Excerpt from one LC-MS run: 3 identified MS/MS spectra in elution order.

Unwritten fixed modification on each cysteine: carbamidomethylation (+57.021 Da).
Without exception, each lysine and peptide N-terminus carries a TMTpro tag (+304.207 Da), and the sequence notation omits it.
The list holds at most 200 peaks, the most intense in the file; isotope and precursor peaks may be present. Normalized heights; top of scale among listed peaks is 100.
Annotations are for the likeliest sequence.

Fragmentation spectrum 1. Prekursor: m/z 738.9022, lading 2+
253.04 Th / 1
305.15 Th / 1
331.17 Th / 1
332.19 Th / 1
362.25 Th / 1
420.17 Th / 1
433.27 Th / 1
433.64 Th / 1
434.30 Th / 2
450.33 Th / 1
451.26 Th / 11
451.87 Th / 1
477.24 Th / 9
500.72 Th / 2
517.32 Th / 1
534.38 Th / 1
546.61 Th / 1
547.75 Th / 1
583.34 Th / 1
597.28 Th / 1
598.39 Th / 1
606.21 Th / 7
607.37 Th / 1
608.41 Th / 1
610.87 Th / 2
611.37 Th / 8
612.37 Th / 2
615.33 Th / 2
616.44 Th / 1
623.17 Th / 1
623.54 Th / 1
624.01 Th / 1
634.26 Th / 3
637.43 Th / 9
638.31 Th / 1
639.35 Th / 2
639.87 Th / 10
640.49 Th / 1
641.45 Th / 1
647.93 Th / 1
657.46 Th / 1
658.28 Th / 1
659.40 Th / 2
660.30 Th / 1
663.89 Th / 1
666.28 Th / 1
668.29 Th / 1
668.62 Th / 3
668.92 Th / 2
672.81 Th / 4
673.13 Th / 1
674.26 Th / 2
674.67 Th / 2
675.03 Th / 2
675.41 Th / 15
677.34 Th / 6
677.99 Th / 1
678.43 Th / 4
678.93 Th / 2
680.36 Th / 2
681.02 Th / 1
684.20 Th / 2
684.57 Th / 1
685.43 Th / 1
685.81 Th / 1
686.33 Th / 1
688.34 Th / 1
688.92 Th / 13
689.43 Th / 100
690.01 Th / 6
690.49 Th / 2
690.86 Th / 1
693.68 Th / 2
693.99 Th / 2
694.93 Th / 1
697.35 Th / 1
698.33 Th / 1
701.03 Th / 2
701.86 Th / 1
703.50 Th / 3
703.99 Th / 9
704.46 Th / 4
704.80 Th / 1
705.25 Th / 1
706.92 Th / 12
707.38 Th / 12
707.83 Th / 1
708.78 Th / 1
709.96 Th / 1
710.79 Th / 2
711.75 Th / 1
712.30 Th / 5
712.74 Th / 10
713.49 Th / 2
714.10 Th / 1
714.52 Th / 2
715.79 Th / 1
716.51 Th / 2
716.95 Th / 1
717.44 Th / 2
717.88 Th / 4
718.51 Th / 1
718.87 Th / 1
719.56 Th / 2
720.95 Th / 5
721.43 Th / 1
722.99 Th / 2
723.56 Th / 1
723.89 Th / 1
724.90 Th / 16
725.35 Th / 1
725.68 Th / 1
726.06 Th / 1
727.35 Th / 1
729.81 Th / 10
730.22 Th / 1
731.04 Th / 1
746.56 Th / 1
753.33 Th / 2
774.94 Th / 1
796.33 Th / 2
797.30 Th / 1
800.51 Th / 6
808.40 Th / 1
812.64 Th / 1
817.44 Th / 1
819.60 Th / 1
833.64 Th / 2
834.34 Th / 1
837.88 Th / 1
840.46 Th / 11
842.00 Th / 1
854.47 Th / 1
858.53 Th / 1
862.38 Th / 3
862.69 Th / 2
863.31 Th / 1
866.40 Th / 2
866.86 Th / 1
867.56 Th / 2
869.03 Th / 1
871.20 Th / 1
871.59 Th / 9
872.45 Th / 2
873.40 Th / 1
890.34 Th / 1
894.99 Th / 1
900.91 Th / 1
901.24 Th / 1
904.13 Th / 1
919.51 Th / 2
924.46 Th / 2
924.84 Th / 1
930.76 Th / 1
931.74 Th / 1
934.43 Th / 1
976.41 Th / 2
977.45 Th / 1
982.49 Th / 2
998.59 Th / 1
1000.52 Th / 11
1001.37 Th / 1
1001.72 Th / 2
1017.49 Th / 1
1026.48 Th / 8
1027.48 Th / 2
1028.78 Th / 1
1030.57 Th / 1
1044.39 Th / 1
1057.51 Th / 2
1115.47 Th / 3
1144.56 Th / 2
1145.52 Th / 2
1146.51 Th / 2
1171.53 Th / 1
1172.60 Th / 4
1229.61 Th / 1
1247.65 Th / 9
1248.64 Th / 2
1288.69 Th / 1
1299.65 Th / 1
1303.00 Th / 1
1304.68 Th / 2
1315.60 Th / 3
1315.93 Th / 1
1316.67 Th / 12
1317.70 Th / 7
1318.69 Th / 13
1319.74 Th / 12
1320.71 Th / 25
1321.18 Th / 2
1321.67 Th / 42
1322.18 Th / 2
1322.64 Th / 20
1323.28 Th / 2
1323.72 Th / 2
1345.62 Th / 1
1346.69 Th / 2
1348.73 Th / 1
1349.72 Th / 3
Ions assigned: y5 = 1000.52 | y1 = 451.26 | b5 = 840.46 | parent-H2O^2+ = 729.81 | y2 = 637.43 | b2 = 477.24 | y4 = 871.59 | b6 = 1026.48 | b3 = 606.21 | b4 = 677.34 | y3 = 800.51 | y6 = 1115.47 | b6 isotope = 1027.48 | y4 isotope = 872.45 | y5 isotope = 1001.37 | y2 isotope = 638.31 | b3 isotope = 607.37
Best candidate: GDEAYWK
ID confidence: fairly high
Formula: C56[13C]14H103N11[15N]4O19
Bonds covered: 6 of 6
Observed mass: 1475.790 Da

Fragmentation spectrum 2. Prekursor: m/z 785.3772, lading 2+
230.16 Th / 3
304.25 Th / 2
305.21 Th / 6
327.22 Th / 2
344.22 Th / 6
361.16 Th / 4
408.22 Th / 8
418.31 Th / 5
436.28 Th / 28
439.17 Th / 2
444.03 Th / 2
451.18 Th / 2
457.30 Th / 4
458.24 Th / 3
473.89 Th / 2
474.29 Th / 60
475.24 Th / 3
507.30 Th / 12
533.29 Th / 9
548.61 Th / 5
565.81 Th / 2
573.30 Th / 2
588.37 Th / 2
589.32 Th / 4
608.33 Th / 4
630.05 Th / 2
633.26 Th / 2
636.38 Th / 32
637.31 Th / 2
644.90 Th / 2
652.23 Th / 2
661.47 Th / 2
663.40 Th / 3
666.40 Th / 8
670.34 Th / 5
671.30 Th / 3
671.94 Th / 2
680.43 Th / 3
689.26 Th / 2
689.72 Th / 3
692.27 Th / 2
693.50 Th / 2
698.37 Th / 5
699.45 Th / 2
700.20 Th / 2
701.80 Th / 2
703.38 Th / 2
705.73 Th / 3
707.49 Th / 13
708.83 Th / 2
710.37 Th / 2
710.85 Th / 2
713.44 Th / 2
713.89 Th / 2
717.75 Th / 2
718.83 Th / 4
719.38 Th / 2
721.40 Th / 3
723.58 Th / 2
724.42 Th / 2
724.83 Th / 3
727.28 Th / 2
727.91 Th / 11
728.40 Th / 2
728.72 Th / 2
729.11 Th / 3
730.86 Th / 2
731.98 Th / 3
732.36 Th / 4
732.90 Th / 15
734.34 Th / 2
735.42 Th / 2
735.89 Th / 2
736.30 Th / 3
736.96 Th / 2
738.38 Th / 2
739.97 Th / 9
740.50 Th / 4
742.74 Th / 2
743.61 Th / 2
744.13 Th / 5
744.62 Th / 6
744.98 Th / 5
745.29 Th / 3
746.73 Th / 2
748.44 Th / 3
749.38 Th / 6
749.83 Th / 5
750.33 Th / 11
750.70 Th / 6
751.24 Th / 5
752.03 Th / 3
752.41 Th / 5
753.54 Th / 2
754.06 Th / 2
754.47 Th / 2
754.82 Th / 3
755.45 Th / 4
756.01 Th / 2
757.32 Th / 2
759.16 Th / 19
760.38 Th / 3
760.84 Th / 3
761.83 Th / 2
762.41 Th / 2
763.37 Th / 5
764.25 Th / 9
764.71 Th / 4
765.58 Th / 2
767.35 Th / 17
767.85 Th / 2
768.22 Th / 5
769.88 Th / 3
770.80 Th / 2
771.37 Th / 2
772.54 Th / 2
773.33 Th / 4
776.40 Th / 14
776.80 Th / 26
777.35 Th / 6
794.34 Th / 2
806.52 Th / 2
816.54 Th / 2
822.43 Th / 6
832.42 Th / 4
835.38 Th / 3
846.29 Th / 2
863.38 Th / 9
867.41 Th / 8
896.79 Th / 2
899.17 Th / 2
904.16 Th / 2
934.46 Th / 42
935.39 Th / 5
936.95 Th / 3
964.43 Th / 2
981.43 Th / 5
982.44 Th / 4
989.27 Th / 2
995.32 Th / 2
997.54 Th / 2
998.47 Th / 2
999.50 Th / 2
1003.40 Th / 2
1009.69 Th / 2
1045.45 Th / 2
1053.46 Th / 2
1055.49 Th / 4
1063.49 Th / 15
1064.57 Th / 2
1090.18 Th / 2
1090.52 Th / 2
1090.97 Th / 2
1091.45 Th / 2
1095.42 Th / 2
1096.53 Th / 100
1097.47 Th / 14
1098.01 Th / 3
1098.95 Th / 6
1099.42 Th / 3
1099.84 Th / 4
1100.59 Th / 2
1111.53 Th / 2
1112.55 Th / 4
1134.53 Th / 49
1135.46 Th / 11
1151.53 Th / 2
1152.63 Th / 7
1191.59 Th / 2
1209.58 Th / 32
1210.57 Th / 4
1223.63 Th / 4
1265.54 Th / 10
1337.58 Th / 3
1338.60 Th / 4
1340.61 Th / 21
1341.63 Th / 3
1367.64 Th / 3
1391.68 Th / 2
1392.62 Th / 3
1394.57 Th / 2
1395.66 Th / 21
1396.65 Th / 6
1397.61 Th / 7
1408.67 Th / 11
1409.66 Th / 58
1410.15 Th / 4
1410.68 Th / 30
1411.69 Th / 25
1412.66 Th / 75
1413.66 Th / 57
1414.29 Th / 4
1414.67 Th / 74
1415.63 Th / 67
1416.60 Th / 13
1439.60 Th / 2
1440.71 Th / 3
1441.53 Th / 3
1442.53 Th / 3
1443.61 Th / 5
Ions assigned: b7 = 1096.53 | y3 = 474.29 | y9 = 1134.53 | y7 = 934.46 | b3 = 636.38 | b8 = 1209.58 | b1 = 436.28 | b9 = 1395.66 | y8 = 1063.49 | parent-H2O^2+ = 776.40 | b7 isotope = 1097.47 | b4 = 707.49 | b2 = 507.30 | y9 isotope = 1135.46 | y6 = 863.38 | a1 = 408.22 | b5 = 867.41 | b9 isotope = 1396.65 | y2-NH3 = 344.22 | y7 isotope = 935.39 | b6 = 981.43 | a3 = 608.33 | y4 = 589.32 | b8 isotope = 1210.57 | y3-NH3 = 457.30 | y2 = 361.16 | b6 isotope = 982.44 | y3 isotope = 475.24 | y8 isotope = 1064.57 | b3 isotope = 637.31 | y8-H2O = 1045.45 | y5 = 703.38
Best candidate: MAEACNDLWR
ID confidence: high
Formula: C60[13C]7H105N17[15N]2O20S2
Bonds covered: 9 of 9
Observed mass: 1568.740 Da

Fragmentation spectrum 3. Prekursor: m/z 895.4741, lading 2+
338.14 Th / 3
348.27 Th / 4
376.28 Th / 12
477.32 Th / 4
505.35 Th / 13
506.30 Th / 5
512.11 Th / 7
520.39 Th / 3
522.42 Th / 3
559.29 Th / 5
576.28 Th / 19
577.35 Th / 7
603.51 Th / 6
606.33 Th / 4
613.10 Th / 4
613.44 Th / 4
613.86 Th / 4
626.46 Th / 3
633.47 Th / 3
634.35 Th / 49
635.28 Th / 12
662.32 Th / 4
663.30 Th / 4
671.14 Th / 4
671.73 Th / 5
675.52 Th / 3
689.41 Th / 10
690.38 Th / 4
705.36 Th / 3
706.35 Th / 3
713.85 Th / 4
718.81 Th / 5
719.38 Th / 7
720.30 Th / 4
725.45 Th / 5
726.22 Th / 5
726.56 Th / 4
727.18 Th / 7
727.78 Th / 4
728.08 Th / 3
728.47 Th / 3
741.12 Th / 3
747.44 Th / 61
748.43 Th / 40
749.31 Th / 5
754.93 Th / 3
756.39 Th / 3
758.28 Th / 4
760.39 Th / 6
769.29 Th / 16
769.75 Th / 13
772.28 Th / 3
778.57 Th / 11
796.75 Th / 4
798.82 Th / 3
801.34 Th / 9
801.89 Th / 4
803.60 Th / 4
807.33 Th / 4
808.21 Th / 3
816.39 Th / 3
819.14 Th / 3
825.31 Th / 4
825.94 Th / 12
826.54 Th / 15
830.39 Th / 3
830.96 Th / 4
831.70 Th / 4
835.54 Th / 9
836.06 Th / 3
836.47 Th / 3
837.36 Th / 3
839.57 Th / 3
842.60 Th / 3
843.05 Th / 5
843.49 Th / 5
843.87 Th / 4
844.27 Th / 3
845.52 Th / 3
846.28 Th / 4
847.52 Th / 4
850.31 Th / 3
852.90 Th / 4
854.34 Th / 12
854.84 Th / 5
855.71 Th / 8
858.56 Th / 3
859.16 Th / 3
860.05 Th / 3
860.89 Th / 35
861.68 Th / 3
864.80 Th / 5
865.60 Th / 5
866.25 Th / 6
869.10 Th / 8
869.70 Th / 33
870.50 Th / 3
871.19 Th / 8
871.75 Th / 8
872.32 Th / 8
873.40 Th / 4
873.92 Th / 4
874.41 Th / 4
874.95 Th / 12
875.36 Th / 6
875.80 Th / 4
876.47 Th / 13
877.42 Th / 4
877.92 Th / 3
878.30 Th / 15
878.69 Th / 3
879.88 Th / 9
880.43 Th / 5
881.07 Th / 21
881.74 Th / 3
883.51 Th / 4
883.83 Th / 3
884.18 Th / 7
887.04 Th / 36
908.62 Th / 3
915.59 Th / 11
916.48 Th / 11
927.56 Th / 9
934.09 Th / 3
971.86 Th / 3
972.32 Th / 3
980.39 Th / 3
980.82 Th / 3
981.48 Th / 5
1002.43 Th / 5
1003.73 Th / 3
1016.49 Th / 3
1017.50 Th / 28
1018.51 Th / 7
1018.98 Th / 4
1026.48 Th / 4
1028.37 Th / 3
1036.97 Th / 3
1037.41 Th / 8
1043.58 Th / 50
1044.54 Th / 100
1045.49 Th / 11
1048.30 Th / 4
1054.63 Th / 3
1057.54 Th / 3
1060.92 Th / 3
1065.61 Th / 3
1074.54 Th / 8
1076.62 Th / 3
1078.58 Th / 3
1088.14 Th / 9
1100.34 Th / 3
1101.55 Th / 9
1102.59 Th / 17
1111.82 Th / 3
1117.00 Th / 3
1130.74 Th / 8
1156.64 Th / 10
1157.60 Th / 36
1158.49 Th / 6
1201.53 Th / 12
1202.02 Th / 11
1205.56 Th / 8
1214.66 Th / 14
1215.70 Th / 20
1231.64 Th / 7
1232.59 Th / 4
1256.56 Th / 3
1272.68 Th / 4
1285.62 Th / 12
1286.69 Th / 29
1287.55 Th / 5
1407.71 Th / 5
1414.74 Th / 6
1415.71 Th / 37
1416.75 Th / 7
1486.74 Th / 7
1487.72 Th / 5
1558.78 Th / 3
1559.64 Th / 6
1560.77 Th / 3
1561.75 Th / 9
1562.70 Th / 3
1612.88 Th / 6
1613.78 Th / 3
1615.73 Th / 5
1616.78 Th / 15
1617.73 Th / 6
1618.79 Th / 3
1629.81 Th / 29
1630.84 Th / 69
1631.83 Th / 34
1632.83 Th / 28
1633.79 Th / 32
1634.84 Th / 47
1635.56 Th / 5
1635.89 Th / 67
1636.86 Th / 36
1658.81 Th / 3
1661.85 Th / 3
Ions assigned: b4 = 747.44 | y10 = 1043.58 | b3 = 634.35 | b11 = 1415.71 | y6 = 576.28 | b5-H2O = 826.54 | b8 = 1214.66 | b2 = 505.35 | y12 = 1285.62 | b1 = 376.28 | b3 isotope = 635.28 | b6 = 915.59 | y7 = 689.41 | y11 = 1156.64 | b7 = 1101.55 | b12 = 1486.74 | y6 isotope = 577.35 | b11 isotope = 1416.75 | y13 = 1414.74 | b2 isotope = 506.30 | y6-NH3 = 559.29 | b12 isotope = 1487.72 | a3 = 606.33 | y7 isotope = 690.38 | a1 = 348.27 | a2 = 477.32 | y10-NH3 = 1026.48
Best candidate: AEELPAWIGGSAER
ID confidence: high
Formula: C73[13C]7H125N19[15N]2O25
Bonds covered: 9 of 13
Observed mass: 1788.934 Da

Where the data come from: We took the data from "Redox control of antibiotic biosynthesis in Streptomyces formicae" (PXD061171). Derived from Streptomyces formicae. Sample conditions: material: whole-cell biomass; medium: SFM agar; time: 5 days growth. Proteolytic enzyme: trypsin. MS instrument: Orbitrap Eclipse | fragmentation: CID. Fragment m/z values are accurate only to about 0.5.